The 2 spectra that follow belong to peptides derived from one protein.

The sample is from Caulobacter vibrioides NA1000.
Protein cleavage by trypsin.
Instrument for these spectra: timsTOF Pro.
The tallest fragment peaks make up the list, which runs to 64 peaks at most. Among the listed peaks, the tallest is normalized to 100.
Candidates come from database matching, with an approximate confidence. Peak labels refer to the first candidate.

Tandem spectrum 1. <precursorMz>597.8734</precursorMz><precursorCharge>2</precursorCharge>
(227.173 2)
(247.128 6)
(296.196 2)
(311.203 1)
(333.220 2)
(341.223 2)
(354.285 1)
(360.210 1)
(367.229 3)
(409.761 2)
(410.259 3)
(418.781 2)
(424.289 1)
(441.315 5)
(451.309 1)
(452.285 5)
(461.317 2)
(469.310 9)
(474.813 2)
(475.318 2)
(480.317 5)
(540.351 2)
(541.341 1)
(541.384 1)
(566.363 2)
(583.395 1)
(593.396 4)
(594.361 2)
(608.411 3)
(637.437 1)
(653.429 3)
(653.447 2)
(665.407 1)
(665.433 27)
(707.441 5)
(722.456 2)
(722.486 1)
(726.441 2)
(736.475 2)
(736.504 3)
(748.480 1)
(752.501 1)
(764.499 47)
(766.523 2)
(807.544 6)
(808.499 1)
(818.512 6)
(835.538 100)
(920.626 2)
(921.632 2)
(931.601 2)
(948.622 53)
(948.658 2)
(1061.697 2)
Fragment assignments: y2 (247.13), y3 (360.21), y7 (726.44), b4 (469.31), b5 (566.36), b6 (665.43), b6 2+ (333.22), b7 (764.50), b8 (835.54), b9 (948.62), b9 2+ (474.81), b10 (1061.70), b4-NH3 (452.29), b8-NH3 (818.51), b8-NH3 2+ (409.76), b9-NH3 (931.60), a4 (441.32), a6 (637.44), a7 (736.50), a8 (807.54), a9 (920.63), internal IL (227.17), internal PVV (296.20), internal PVVAI (480.32), internal PVVAIL (593.40), b9 2+ isotope (475.32), a9 isotope (921.63)
Sequences that fit:
#1 KLNIPVVAILD - 99%

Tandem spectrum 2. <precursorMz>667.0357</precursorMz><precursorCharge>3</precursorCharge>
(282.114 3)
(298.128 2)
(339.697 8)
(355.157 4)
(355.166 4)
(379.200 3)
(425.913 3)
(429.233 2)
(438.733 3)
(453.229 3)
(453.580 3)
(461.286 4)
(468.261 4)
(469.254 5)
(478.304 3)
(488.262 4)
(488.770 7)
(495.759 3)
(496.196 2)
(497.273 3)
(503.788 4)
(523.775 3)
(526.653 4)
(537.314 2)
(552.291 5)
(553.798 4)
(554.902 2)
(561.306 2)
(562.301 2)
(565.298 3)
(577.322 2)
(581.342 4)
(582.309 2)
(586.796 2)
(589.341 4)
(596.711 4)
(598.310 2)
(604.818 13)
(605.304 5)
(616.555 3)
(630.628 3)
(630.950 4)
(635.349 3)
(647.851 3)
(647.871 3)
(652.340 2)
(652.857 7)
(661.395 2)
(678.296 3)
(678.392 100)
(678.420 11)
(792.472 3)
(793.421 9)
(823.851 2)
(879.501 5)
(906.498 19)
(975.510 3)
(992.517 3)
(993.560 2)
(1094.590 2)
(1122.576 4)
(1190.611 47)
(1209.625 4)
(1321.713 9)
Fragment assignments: y4 (468.26), y5 (581.34), y9 2+ (503.79), b6 (678.39), b6 2+ (339.70), b7 (793.42), b8 (906.50), b9 2+ (497.27), b10 2+ (561.31), b11 2+ (604.82), b12 (1321.71), b9-H2O 2+ (488.26), b10-H2O 2+ (552.29), b11-H2O (1190.61), internal IDLS (429.23), internal PLLH (461.29)
Sequences that fit:
#1 SNIHIIDLSQSIPLLHQA - 99%

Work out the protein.
Small ribosomal subunit protein uS2 (rpsB, B8GWS3).

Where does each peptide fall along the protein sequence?
SNIHIIDLSQSIPLLHQA (38-55), KLNIPVVAILD (179-189).

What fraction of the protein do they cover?
Residue count: 29 covered of 268 total (11%).